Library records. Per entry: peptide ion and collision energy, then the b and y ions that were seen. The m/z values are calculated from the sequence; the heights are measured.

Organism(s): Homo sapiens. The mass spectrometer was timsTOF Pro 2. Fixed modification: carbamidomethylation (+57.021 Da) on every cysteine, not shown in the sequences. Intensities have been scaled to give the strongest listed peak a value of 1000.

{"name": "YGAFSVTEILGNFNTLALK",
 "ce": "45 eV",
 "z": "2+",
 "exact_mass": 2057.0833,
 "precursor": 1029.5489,
 "MZ": [1090.625, 1081.556, 625.298, 439.198, 1433.800, 1332.752, 292.129, 1203.710, 331.234, 526.230, 545.366, 1399.689, 659.409, 855.388, 806.477, 221.092, 968.472, 977.541, 1619.900],
 "y": [1000, 686, 628, 533, 495, 486, 467, 438, 419, 381, 371, 267, 238, 209, 152, 95, 95, 95, 95],
 "ion": ["y10", "b10", "b6", "b4", "y13", "y12", "b3", "y11", "y3", "b5", "y5", "b13", "y6", "b8", "y7", "b2", "b9", "y9", "y15"]}

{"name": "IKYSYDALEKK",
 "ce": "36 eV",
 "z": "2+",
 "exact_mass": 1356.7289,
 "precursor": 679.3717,
 "MZ": [275.208, 242.186, 770.372, 953.494, 588.372, 1116.557, 866.462, 954.493, 703.398, 404.250, 405.250, 841.409, 1083.536],
 "y": [1000, 535, 495, 475, 396, 307, 297, 277, 267, 248, 129, 99, 99],
 "ion": ["y2", "b2", "b6", "y8", "y5", "y9", "y7", "b8", "y6", "y3", "b3", "b7", "b9"]}

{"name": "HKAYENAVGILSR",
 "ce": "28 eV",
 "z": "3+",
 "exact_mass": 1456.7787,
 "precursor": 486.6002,
 "MZ": [372.177, 545.341, 375.235, 488.319, 629.304, 266.161, 644.409, 715.446, 743.347, 814.384, 457.230, 829.489],
 "y": [1000, 846, 760, 529, 433, 414, 231, 231, 202, 135, 106, 106],
 "ion": ["b6^2", "y5", "y3", "y4", "b5", "b2", "y6", "y7", "b6", "b7", "b8^2", "y8"]}

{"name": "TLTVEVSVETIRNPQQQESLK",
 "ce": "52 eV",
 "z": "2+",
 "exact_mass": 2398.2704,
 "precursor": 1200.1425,
 "MZ": [957.500, 476.271, 1227.644, 958.509, 544.298],
 "y": [1000, 843, 549, 451, 196],
 "ion": ["y8", "y4", "y10", "b9", "b5"]}

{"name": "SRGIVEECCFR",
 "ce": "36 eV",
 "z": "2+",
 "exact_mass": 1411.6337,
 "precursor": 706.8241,
 "MZ": [931.430, 1112.486, 771.291, 900.334, 1169.508, 771.400, 642.357, 414.246, 642.249, 482.218, 999.402, 322.187],
 "y": [1000, 881, 864, 831, 813, 796, 695, 627, 390, 373, 186, 169],
 "ion": ["b8", "y8", "y5", "y6", "y9", "b7", "b6", "b4", "y4", "y3", "y7", "y2"]}

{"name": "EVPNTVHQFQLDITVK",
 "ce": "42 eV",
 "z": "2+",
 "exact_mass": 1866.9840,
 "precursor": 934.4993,
 "MZ": [541.262, 460.313, 1091.609, 347.229, 688.424, 963.551, 1180.575, 640.330, 1228.668, 1293.659, 1408.686, 1327.737, 575.340, 1428.785, 905.448, 1052.516],
 "y": [1000, 619, 524, 514, 514, 295, 276, 257, 248, 248, 248, 219, 190, 124, 114, 95],
 "ion": ["b5", "y4", "y9", "y3", "y6", "y8", "b10", "b6", "y10", "b11", "b12", "y11", "y5", "y12", "b8", "b9"]}

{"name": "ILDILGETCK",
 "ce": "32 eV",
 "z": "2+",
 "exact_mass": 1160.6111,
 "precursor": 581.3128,
 "MZ": [594.255, 408.191, 455.286, 342.202, 625.392, 935.450, 307.143, 227.175, 537.234, 707.339, 820.423, 1048.534],
 "y": [1000, 886, 764, 577, 504, 463, 390, 301, 285, 171, 89, 89],
 "ion": ["y5", "y3", "b4", "b3", "b6", "y8", "y2", "b2", "y4", "y6", "y7", "y9"]}